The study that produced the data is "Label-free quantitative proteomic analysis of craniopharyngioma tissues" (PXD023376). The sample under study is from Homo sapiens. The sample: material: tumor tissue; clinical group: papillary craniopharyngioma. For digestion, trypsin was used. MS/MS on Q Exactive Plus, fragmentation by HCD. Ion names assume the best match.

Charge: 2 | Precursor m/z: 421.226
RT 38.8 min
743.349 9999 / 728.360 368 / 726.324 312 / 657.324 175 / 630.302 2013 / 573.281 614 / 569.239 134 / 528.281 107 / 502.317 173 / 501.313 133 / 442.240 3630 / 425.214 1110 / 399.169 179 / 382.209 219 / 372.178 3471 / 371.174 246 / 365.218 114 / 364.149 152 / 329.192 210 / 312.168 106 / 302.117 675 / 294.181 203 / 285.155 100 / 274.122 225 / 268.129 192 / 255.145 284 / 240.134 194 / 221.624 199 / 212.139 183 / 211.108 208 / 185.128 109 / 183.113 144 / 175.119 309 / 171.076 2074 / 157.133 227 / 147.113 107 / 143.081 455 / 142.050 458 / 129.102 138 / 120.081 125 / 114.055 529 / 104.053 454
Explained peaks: 147.113 (y1 +K) | 294.181 (y2 +F) | 365.218 (y3 +A) | 528.281 (y4 +Y) | 657.324 (y5 +E) | 728.360 (y6 +A) | 185.128 (b2 +IA) | 129.102 (y1-H2O) | 157.133 (a2) | 120.081 (immonium F)
Call: IAEYAFK
Assignment confidence: 90%
Modified residues: none; Monoisotopic mass: 840.4382 Da; Explained intensity: 5%; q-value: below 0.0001; Order not fixed by the main ion series: none